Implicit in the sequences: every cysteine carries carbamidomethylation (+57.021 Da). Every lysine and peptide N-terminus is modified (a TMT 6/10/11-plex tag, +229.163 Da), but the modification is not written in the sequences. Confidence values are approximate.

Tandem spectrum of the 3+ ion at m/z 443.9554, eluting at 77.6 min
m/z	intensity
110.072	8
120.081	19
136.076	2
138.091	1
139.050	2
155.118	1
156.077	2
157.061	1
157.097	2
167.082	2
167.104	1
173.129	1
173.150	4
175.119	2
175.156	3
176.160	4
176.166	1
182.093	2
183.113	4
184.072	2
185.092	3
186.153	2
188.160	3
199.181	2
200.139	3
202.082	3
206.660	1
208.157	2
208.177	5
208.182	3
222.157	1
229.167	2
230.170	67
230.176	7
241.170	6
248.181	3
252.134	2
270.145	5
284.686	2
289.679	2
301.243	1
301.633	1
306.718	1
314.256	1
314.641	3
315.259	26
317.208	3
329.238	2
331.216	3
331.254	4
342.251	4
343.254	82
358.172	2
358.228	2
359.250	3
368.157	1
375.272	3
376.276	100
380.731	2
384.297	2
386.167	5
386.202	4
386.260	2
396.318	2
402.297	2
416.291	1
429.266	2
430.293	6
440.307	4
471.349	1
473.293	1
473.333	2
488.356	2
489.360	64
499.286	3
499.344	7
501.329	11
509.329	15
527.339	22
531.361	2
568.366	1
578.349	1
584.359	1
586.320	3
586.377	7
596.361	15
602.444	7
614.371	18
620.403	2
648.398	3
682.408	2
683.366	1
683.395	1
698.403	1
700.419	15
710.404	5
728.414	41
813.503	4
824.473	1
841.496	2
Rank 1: LPSSNLLK - 0.99
Modified residues: only the fixed ones
Matched intensity: 72%
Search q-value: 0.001
Organism: Homo sapiens
Precursor neutral mass: 1328.844 Da
Order not shown by the fragments: none
Identified fragments: 157.10: PS-CO internal, 167.08: PS-H2O internal, 184.07: SN-H2O internal, 185.09: PS internal, 202.08: SN internal, 230.17: whole tag, 315.26: a1, 343.25: b1, 359.25: y1-NH3, 376.28: y1, 386.17: PSSN internal, 440.31: b2, 471.35: y2-H2O, 489.36: y2, 499.34: a3, 509.33: b3-H2O, 527.34: b3, 586.38: a4, 596.36: b4-H2O, 602.44: y3, 614.37: b4, 700.42: a5, 710.40: b5-H2O, 728.41: b5, 813.50: a6, 824.47: b6-NH3, 841.50: b6

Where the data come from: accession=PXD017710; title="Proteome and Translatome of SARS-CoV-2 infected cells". Derived from Homo sapiens. Experimental condition: run type: fraction series; material: cells; fraction: 7. The proteins were cleaved with trypsin. The fragmentation method was HCD, and the measurements were made on Q Exactive HF.